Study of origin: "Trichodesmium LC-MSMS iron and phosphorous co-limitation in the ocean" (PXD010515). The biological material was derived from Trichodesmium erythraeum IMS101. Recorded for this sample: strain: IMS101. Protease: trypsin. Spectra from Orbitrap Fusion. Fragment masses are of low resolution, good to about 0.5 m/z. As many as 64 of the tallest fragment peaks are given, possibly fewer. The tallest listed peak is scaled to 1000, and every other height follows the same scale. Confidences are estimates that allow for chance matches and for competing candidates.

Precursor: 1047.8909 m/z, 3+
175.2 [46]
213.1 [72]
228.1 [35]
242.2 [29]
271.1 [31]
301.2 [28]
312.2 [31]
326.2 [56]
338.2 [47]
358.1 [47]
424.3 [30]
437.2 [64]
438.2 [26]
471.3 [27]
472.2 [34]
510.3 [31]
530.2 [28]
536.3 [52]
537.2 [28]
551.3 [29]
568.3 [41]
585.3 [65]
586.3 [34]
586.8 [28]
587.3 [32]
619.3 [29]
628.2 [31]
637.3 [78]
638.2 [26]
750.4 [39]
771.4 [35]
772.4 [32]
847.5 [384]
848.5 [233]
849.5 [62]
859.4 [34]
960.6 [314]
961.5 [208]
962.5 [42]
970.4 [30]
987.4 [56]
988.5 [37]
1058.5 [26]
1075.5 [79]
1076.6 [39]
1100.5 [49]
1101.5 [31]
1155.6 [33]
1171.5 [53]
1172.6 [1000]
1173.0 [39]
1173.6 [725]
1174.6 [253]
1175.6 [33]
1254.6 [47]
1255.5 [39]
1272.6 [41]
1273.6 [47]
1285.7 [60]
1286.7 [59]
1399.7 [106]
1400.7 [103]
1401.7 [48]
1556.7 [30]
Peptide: IKNWNDSEIATINSGVNLPDLPITVVYR
How sure: 99%
Molecular formula: C141H225N37O44
Bond coverage: 17 of 27
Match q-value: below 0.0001
Protein's organism: Trichodesmium erythraeum
Precursor neutral mass: 3140.651 Da
Order not fixed by the main ion series: I1-K2, N3-D6, S7-E8, I12-V16, V26-Y27
Peak identities: {"y1": 175.2, "b2": 242.2, "y7(2+)": 424.3, "y3": 437.2, "y3 M+1": 438.2, "y4": 536.3, "y5-H2O": 619.3, "y5": 637.3, "y6": 750.4, "b6": 771.4, "y7": 847.5, "y7 M+1": 848.5, "y8": 960.6, "y8 M+1": 961.5, "b8-NH3": 970.4, "b8": 987.4, "b8 M+1": 988.5, "y9": 1075.5, "y9 M+1": 1076.6, "b9": 1100.5, "b9 M+1": 1101.5, "y10-NH3": 1155.6, "b10": 1171.5, "y10": 1172.6, "b11-H2O": 1254.6, "b11": 1272.6, "y11": 1285.7, "y11 M+1": 1286.7, "y12": 1399.7, "y12 M+1": 1400.7}